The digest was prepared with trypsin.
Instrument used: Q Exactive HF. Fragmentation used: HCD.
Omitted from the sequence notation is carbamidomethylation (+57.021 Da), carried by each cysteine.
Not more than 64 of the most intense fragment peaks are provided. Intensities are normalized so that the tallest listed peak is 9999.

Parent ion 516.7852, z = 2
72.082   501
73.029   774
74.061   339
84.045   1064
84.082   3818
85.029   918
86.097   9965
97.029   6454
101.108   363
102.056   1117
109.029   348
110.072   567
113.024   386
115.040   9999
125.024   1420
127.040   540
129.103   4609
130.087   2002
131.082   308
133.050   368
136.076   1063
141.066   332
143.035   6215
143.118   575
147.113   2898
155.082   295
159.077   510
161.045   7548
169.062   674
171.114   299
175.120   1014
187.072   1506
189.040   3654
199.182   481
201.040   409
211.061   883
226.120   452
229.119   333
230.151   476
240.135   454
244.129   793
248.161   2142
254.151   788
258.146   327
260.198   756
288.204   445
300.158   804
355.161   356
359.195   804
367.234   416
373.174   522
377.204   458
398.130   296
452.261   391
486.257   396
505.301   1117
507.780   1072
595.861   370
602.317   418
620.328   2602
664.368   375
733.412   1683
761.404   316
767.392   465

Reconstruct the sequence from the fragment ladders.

Precursor neutral mass is 1031.556 Da (m/z 516.7852, charge state 2+).

Here is the y series, read from the C-terminus and starting from water plus a proton (19.018):
y1 147.113: +128.095 = K
y2 248.161: +101.048 = T
y3 377.204: +129.043 = E
y4 505.301: +128.097 = K
y5 620.328: +115.027 = D
y6 733.412: +113.084 = L/I
The gap from the last y ion to the whole peptide (MH+) is 299.15, which corresponds to possibly L/I + W (order not shown)

Reading the b ions from the N-terminus, with a proton (1.007) as the start:
b? 187.072: +186.065 = possibly W, or A + D, or E + G (order not shown)
b? 300.158: +113.086 = L/I

Partial sequence: (186.065 Da)LLDKETK. L is written for L/I.

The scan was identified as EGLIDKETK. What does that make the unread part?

186.065: EG, 186.064 by calculation
Its calculated mass is 1031.550 Da, and the precursor gives 1031.556.

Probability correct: 99%
Ions assigned: Imm-L/I 86.097, y1-H2O 129.103, Imm-K-NH3 84.082, y1 147.113, y5 620.328, y2 248.161, y1-NH3 130.087, y6 733.412, b2 187.072, a1 102.056, y4 505.301, precursor-H2O^2+ 507.780, Imm-E-H2O 84.045, b3 300.158, y3-H2O 359.195, b2-H2O 169.062, int. DKE 373.174, a2 159.077, y2-H2O 230.151, b7-H2O 767.392, y3 377.204, y5-H2O 602.317, int. IDKE 486.257, y8^2+ 452.261, Imm-K 101.108, int. DKE-H2O 355.161, Imm-T 74.061